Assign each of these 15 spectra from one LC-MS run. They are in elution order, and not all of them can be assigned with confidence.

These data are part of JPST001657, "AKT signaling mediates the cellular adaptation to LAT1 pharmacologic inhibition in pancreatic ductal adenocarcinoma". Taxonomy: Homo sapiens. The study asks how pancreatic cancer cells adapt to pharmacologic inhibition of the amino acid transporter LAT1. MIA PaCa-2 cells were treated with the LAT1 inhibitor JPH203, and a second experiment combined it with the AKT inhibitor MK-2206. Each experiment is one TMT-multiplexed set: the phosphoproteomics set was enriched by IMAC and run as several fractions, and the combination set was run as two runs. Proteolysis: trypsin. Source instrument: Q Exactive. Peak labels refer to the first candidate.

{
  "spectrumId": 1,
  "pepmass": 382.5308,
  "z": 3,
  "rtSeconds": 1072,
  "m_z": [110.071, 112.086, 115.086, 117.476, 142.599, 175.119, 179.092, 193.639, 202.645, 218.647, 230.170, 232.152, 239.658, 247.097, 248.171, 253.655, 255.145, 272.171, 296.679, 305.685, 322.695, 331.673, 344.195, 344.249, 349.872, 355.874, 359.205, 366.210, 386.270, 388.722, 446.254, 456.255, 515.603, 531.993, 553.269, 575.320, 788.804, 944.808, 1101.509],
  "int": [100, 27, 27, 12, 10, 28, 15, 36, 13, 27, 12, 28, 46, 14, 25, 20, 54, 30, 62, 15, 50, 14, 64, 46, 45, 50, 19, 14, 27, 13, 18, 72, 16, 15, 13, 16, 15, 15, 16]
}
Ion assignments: no assignments
Putative IDs: no peptide assigned

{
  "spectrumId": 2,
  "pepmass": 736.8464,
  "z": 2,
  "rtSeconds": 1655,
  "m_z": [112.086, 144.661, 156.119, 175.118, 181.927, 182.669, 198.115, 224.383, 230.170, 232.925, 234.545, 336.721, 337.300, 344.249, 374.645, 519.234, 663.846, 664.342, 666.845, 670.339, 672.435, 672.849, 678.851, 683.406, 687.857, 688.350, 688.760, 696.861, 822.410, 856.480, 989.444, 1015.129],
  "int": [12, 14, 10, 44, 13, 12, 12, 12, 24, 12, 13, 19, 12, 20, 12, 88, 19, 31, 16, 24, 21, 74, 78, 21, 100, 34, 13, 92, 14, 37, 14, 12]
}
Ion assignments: no assignments
Putative IDs: no reliable match

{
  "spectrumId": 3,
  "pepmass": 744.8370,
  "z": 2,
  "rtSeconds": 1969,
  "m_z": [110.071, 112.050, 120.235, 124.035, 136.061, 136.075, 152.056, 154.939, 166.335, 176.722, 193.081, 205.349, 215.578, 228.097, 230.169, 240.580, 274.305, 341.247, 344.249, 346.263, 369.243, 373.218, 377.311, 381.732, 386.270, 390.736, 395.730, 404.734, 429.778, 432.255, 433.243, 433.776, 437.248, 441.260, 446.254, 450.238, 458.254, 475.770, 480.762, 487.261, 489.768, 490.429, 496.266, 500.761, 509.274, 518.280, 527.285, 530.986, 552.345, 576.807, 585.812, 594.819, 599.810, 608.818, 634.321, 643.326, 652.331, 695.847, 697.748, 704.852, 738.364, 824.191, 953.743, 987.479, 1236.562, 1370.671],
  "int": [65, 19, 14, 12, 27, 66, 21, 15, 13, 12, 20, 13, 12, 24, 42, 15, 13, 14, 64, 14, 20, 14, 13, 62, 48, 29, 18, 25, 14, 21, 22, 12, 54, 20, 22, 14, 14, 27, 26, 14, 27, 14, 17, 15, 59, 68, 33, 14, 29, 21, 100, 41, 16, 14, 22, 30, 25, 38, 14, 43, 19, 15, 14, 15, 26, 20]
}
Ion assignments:
y(2)+ 193.081
b(1)+ 386.270
b(5)++ 404.734
b(3)-H2O+ 552.345
b(5)-H2O++ 395.730
b(6)-H3PO4++ 446.254
b(7)-H3PO4++ 489.768
b(8)-H3PO4++ 518.280
b(9)-H3PO4++ 599.810
b(10)-H3PO4++ 643.326
precursor-H3PO4++ 695.847
imm H 110.071
imm Y 136.075
whole tag 230.169
Putative IDs: {"[+229.1629]-RPSTHT[+79.9663]SGYSS": "possible", "[+229.1629]-RPS[+79.9663]THTSGYSS": "unlikely", "[+229.1629]-RPST[+79.9663]HTSGYSS": "unlikely"}
Localization is not certain.

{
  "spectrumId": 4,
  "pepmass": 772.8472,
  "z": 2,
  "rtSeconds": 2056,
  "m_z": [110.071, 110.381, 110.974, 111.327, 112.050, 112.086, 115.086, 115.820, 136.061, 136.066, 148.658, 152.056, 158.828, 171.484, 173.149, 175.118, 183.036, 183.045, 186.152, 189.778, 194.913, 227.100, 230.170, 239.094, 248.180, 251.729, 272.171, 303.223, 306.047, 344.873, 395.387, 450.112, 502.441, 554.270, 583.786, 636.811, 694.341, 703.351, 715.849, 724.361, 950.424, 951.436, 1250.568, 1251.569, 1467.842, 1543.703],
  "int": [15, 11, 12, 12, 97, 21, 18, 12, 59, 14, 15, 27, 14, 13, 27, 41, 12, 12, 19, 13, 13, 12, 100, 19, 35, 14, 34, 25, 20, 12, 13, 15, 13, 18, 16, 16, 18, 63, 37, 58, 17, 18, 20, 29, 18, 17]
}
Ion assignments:
y(1)+ 175.118
y(2)+ 272.171
y(5)+ 694.341
b(6)+ 950.424
b(9)-H3PO4++ 636.811
a(1)+ 303.223
imm R-NH3 112.086
whole tag 230.170
b(6)+ isotope 951.436
Putative IDs: {"[+229.1629]-TAC[+57.0215]EC[+57.0215]VRS[+79.9663]PR": "possible"}

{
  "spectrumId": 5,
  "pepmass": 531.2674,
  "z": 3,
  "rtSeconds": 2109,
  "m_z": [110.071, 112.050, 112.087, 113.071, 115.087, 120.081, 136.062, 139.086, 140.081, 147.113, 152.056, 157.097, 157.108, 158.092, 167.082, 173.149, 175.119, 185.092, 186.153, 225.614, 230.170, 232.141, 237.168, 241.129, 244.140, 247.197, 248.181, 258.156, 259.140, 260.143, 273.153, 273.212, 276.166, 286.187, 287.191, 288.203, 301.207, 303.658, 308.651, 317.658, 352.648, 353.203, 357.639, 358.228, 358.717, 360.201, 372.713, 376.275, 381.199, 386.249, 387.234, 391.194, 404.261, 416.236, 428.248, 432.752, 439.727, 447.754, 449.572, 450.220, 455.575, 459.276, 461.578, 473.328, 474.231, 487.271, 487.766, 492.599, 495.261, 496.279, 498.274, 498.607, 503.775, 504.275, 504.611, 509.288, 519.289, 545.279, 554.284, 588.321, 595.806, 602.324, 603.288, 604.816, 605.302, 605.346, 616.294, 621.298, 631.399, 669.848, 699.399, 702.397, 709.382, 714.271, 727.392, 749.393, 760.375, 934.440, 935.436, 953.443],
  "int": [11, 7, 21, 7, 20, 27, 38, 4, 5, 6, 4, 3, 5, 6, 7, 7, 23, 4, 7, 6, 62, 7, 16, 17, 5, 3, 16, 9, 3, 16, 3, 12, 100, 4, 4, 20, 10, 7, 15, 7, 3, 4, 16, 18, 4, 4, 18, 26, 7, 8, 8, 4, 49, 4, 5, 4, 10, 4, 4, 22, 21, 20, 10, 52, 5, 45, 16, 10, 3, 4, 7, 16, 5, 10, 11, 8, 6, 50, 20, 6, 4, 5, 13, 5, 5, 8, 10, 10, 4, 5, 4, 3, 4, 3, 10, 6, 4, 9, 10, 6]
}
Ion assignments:
y(1)+ 175.119
b(1)+ 287.191
b(2)+ 416.236
b(3)+ 487.271
b(4)+ 588.321
b(5)++ 372.713
y(1)-H2O+ 157.108
y(1)-NH3+ 158.092
b(5)-NH3+ 727.392
a(3)+ 459.276
imm R-NH3 112.087
whole tag 230.170
Putative IDs: {"[+229.1629]-GEATRQEESAER": "possible"}

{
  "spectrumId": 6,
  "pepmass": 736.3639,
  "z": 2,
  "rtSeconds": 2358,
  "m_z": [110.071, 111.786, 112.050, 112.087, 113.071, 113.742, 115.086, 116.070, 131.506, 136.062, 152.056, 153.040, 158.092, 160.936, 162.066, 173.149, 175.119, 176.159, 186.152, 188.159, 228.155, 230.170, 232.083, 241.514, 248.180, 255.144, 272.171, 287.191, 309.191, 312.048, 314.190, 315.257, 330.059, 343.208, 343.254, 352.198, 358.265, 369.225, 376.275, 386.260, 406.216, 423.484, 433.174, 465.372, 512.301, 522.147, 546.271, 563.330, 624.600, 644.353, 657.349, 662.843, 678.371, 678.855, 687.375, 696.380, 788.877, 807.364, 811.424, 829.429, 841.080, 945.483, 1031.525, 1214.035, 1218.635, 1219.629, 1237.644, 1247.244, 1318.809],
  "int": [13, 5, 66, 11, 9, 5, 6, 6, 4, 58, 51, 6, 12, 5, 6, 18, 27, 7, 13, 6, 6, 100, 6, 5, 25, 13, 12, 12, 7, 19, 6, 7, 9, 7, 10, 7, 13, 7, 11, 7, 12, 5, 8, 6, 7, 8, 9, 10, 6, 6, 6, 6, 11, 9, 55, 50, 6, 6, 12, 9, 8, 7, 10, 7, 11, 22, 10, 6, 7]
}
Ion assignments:
y(1)+ 175.119
y(2)+ 272.171
y(3)+ 369.225
y(5)+ 563.330
b(1)+ 287.191
b(2)+ 386.260
y(1)-NH3+ 158.092
y(2)-NH3+ 255.144
y(3)-NH3+ 352.198
b(4)-H3PO4+ 512.301
b(8)-H3PO4+ 811.424
a(2)+ 358.265
precursor-H3PO4++ 687.375
imm R-NH3 112.087
whole tag 230.170
Putative IDs: {"[+229.1629]-GVGS[+79.9663]GGQGPPPPR": "probable"}

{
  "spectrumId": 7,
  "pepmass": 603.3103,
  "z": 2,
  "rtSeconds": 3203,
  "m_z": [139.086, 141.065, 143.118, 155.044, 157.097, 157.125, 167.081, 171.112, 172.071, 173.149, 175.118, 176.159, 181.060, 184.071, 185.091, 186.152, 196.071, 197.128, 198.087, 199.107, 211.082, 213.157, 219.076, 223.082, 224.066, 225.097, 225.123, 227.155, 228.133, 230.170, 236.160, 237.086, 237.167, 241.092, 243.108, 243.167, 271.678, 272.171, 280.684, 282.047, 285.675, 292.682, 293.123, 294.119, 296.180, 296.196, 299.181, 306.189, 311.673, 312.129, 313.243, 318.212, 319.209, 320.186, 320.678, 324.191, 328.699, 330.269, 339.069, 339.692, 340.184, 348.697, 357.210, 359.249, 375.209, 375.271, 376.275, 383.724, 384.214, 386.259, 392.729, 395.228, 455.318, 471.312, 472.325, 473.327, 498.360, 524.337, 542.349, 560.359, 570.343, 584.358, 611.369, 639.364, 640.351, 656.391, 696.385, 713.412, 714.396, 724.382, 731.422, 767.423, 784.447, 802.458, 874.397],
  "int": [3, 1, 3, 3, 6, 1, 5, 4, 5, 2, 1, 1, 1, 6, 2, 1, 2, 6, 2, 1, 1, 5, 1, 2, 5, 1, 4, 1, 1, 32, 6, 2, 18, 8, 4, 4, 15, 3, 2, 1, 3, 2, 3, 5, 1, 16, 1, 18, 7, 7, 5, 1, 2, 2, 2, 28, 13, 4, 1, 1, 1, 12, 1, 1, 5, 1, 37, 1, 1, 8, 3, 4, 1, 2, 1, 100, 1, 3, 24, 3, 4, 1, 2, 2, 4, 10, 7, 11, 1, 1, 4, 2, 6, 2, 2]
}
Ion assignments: no assignments
Putative IDs: unassigned

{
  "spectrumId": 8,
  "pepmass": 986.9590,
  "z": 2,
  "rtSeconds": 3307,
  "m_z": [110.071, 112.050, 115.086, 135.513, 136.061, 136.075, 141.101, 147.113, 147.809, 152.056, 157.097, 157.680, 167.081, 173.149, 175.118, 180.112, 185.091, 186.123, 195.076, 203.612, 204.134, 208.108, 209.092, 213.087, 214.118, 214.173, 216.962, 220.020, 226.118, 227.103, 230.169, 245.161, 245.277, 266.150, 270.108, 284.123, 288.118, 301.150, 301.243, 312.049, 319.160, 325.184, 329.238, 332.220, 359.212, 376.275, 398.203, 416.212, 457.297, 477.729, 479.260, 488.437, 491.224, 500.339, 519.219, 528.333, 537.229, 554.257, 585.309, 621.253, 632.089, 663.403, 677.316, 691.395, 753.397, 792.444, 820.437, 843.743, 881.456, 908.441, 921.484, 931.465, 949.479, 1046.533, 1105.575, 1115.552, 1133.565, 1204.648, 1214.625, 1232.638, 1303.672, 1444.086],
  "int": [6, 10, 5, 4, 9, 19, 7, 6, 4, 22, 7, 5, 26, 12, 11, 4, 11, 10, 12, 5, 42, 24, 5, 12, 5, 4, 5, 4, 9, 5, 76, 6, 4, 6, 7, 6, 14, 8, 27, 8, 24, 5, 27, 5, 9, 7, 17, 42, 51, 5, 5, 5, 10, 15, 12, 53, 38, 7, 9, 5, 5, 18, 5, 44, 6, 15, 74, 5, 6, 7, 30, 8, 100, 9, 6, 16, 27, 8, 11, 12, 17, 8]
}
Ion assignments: no assignments
Putative IDs: none found

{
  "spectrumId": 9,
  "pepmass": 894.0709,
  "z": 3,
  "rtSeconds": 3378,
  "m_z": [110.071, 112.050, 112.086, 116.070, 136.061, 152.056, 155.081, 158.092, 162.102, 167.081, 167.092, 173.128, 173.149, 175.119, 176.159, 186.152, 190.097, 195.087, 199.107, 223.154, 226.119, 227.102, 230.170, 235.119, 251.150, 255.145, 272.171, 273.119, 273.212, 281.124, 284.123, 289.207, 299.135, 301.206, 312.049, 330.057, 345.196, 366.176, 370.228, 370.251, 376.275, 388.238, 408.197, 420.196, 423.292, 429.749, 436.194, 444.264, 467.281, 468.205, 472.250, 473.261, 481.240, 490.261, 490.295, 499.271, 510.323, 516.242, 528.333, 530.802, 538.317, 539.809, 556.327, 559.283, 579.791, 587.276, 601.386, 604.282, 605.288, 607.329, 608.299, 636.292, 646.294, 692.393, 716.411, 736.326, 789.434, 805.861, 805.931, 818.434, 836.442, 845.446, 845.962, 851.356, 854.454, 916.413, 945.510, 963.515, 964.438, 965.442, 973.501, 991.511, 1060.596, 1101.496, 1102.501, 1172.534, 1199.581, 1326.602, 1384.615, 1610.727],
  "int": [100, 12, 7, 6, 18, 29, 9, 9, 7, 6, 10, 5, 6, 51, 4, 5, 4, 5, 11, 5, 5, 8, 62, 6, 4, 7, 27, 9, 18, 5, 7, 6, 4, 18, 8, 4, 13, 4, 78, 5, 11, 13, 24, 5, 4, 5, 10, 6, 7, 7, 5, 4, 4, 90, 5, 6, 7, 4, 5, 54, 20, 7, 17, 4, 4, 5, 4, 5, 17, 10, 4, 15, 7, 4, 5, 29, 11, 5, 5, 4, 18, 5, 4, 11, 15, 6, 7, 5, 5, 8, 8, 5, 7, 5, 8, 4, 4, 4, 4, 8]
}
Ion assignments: no assignments
Putative IDs: no confident match

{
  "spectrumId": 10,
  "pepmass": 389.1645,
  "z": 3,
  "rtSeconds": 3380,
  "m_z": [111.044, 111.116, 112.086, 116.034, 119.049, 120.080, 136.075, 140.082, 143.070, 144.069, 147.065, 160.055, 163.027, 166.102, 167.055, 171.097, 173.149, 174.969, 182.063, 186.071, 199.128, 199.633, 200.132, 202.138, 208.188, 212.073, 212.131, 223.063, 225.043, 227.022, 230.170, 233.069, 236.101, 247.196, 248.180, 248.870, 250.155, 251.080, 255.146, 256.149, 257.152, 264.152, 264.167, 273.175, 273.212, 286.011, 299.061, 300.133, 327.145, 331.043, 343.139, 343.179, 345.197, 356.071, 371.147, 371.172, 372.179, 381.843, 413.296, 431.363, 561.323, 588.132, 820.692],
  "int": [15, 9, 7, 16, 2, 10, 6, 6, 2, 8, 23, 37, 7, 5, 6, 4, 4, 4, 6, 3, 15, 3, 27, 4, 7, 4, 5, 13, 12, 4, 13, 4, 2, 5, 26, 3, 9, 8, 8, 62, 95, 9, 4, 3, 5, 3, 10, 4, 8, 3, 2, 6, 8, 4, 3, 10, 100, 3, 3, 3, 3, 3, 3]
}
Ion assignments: no assignments
Putative IDs: none found

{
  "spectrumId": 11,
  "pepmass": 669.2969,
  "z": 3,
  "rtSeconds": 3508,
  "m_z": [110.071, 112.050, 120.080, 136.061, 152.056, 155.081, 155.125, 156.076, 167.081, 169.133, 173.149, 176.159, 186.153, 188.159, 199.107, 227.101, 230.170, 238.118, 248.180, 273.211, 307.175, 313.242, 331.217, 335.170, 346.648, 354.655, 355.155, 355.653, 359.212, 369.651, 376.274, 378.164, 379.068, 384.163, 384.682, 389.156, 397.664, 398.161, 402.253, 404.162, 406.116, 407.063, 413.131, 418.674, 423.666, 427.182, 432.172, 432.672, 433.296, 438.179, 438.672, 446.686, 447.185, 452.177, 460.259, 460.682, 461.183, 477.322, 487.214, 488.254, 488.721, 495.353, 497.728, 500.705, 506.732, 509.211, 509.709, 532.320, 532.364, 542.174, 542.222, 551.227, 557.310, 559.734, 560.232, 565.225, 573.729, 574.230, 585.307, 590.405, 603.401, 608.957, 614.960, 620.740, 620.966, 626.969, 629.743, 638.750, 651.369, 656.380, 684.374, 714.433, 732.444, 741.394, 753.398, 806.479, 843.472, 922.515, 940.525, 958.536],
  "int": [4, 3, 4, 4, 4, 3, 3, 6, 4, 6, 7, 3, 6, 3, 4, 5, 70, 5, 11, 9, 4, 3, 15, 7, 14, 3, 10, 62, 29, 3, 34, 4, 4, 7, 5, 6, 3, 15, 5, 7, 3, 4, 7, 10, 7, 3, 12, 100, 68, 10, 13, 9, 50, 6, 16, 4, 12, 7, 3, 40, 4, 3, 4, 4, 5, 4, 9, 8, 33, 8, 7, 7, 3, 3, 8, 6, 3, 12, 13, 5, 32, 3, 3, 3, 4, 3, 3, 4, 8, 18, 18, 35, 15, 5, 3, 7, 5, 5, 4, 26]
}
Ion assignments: no assignments
Putative IDs: no reliable match

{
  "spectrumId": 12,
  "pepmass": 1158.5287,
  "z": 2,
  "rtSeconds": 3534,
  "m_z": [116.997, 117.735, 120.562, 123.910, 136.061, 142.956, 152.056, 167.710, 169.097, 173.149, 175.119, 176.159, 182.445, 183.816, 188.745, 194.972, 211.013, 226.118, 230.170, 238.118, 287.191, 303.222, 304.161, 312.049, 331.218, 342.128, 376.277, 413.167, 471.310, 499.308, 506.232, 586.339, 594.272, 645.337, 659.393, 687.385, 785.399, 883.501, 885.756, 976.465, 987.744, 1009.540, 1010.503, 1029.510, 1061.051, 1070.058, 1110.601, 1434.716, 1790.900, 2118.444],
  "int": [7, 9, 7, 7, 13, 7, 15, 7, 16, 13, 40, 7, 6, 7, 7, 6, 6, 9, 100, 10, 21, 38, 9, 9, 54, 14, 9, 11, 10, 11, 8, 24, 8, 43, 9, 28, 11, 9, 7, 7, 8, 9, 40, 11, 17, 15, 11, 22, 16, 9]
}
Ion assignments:
y(1)+ 175.119
y(2)+ 304.161
y(5)+ 645.337
b(1)+ 331.218
b(3)+ 499.308
b(4)+ 586.339
b(5)+ 687.385
b(7)+ 883.501
y(7)-H3PO4+ 785.399
y(9)-H3PO4+ 1010.503
b(10)-H3PO4+ 1110.601
a(1)+ 303.222
a(3)+ 471.310
a(5)+ 659.393
internal-PA 169.097
internal-PQ 226.118
whole tag 230.170
Putative IDs: {"[+229.1629]-TPASTPVSGT[+79.9663]PQAS[+79.9663]PMIER": "likely", "[+229.1629]-TPASTPVS[+79.9663]GTPQAS[+79.9663]PMIER": "unlikely"}
Localization is not certain.

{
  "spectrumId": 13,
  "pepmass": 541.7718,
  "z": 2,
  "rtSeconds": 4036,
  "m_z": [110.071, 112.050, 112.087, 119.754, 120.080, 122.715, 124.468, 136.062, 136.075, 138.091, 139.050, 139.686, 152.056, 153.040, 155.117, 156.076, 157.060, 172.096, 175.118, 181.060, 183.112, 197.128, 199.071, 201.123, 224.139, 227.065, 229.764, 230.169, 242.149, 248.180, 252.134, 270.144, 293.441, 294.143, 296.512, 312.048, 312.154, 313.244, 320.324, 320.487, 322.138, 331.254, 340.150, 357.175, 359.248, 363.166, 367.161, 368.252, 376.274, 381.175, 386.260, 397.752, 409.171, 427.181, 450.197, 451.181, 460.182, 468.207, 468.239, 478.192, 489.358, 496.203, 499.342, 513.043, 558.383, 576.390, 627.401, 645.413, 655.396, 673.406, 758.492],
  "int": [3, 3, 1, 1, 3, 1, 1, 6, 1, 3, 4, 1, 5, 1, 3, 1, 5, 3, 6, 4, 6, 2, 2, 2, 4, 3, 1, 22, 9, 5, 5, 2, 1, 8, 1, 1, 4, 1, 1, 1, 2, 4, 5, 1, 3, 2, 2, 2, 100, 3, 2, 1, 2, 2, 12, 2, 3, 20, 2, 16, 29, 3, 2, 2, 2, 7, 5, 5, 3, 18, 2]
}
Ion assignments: no assignments
Putative IDs: unassigned

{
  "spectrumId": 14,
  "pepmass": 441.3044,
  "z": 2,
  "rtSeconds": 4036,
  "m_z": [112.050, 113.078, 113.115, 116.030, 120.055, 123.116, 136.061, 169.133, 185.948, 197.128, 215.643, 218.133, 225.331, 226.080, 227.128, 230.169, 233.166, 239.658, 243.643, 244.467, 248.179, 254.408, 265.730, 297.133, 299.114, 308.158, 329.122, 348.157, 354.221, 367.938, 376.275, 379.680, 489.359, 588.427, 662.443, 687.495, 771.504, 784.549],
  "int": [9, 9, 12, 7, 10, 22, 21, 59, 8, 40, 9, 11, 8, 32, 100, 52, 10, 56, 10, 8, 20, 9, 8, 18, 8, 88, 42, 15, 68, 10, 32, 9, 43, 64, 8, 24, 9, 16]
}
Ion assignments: no assignments
Putative IDs: unidentified

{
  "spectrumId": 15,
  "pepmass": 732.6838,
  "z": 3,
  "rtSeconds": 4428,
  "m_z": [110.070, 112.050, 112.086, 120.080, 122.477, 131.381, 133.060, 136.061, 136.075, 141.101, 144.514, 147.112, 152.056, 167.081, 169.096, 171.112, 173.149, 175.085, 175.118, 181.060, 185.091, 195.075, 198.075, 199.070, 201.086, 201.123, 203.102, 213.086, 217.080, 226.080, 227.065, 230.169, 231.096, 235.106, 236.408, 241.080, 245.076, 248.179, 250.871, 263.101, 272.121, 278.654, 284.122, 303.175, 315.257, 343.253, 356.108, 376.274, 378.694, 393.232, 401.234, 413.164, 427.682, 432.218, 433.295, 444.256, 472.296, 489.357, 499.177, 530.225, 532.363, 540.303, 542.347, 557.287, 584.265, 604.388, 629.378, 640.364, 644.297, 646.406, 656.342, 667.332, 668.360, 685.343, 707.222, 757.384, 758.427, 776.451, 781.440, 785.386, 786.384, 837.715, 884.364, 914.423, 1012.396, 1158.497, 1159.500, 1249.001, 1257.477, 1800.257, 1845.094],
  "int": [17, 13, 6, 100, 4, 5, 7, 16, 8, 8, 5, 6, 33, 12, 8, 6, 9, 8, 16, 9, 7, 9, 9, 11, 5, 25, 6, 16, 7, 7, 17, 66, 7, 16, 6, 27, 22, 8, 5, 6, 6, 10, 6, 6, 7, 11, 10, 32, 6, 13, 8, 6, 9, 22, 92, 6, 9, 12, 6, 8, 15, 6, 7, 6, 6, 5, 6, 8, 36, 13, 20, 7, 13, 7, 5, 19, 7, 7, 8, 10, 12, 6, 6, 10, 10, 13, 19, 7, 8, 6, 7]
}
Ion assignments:
y(1)+ 175.118
y(3)+ 303.175
y(4)+ 432.218
y(6)+ 644.297
y(7)+ 757.384
b(3)+ 401.234
b(5)-H3PO4+ 557.287
b(6)-H3PO4+ 685.343
imm R-NH3 112.086
whole tag 230.169
Putative IDs: {"[+229.1629]-GGGS[+79.9663]SQAETELLIPDEAGR": "possible", "[+229.1629]-GGGSS[+79.9663]QAETELLIPDEAGR": "unlikely"}
Localization is not certain.